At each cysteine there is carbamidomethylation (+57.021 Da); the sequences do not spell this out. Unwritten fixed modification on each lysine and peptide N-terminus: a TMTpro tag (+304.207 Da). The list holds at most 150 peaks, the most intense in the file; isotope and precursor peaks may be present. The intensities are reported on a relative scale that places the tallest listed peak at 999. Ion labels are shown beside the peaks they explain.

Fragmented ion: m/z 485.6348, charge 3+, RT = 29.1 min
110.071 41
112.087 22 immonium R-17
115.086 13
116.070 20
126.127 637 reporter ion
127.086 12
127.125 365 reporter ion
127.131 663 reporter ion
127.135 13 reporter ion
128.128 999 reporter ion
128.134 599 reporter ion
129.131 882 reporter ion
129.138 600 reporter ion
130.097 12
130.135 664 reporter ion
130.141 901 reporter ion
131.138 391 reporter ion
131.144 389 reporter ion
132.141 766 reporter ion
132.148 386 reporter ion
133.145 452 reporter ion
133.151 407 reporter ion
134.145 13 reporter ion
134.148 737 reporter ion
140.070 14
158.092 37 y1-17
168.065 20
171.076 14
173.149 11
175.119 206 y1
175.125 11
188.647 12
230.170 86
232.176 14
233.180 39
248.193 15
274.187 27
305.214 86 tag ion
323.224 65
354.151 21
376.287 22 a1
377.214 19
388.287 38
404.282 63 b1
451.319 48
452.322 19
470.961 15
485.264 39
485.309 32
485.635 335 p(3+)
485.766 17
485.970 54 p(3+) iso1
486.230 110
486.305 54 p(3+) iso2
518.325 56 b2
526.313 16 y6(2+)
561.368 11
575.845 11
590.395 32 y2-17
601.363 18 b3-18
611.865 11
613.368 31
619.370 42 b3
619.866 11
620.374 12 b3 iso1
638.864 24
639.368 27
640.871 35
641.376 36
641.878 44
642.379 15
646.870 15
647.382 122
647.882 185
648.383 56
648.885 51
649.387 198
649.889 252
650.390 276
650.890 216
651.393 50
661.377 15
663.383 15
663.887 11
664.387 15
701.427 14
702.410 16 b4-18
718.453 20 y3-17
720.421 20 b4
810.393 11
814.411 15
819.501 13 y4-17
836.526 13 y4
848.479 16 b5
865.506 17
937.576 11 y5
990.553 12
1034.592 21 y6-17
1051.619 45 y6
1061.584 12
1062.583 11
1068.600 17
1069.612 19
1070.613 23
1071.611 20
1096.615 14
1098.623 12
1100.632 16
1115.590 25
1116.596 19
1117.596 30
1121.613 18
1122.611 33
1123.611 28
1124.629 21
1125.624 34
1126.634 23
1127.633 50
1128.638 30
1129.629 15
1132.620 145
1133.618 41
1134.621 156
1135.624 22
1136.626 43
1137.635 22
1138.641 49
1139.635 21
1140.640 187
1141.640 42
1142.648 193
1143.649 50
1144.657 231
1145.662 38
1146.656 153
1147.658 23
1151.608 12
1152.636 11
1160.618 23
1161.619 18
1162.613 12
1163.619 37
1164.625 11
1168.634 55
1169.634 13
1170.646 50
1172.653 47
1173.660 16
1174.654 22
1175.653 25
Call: VNTTQKR
Match confidence: fairly high, 90%
PTMs: only the fixed ones
Chemical formula: C50[13C]14H113N15[15N]4O18
Error: -2.5 ppm
Bond coverage: 6 of 6
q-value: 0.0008
Protein: Large ribosomal subunit protein uL4 (RPL4, P36578)

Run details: Sample: Homo sapiens. Peptides were produced with trypsin as the protease. Instrument and fragmentation method: Orbitrap Exploris 480, HCD.